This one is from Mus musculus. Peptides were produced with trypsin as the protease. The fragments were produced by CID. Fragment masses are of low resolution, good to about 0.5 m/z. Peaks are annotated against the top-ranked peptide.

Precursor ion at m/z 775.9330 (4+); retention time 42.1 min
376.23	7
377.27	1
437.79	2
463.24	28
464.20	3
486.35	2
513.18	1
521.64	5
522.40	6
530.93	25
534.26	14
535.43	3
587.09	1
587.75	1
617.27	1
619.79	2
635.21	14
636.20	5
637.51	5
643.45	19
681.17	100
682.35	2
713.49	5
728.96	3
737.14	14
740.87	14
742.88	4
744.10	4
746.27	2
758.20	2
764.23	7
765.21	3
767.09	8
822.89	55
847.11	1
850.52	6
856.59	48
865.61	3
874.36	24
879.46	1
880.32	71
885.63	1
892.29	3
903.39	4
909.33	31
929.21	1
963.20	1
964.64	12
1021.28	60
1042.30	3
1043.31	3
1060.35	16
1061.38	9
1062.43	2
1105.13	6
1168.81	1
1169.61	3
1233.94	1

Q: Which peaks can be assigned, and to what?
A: 376.23 -> y(1) | 463.24 -> y(2) | 534.26 -> y(3) | 635.21 -> y(4) | 764.23 -> y(5) | 892.29 -> y(6) | 1060.35 -> y(8) | 530.93 -> y(8)²⁺ | 822.89 -> y(14)²⁺ | 728.96 -> b(9)²⁺ | 964.64 -> b(14)²⁺ | 643.45 -> b(14)³⁺ | 1021.28 -> b(15)²⁺ | 681.17 -> b(15)³⁺ | 1105.13 -> b(17)²⁺ | 737.14 -> b(17)³⁺ | 856.59 -> b(20)³⁺ | 909.33 -> b(22)³⁺ | 746.27 -> y(5)-H2O | 874.36 -> y(6)-H2O or b(21)-H2O³⁺ | 880.32 -> y(15)²⁺ or b(21)³⁺ | 377.27 -> y(1) M+1 | 464.20 -> y(2) M+1 | 535.43 -> y(3) M+1 | 636.20 -> y(4) M+1 | 765.21 -> y(5) M+1 | 1061.38 -> y(8) M+1

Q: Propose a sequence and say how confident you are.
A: (tmt)-RPETK(tmt)PSSDLEASALPAQETASK(tmt) (prob. 99%)

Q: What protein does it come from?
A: Isoform 2 of Protein FAM114A2 (Fam114a2, Q8VE88-2), residues 43 to 65.

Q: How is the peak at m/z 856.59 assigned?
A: The signal at m/z 856.59 corresponds to b(20)³⁺, namely the first 20 residues (RPETKPSSDLEASALPAQET), charge 3+.